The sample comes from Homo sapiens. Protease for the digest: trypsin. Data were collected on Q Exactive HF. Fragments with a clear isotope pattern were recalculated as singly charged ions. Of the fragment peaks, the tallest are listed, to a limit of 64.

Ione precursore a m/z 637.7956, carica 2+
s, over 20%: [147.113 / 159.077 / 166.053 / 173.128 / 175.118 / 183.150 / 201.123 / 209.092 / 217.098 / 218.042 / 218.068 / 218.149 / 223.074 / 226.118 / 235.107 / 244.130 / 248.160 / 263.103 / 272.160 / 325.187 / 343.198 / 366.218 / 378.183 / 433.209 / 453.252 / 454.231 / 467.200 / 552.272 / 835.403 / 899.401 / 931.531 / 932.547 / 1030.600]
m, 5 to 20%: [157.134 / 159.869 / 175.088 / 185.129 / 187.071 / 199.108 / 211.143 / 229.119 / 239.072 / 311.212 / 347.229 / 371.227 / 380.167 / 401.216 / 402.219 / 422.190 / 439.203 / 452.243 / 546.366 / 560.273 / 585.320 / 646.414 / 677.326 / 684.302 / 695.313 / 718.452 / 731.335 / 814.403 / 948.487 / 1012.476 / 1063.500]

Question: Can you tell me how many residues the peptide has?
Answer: 11 residues.

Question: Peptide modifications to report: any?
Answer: Yes, this peptide has oxidation on M11.

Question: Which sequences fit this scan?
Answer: FDLSQNHPLGM[Oxidation], high

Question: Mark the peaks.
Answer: 159.077 -> y2-CH4SO, 166.053 -> y1, 223.074 -> y2, 235.107 -> a2, 263.103 -> b2, 272.160 -> y3-CH4SO, 380.167 -> int QNH, 433.209 -> y4, 467.200 -> int SQNH, 684.302 -> y6, 835.403 -> y8-CH4SO, 899.401 -> y8, 948.487 -> y9-CH4SO, 1012.476 -> y9

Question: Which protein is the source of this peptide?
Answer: Fatty acid synthase (FASN, P49327), residues 1772 to 1782.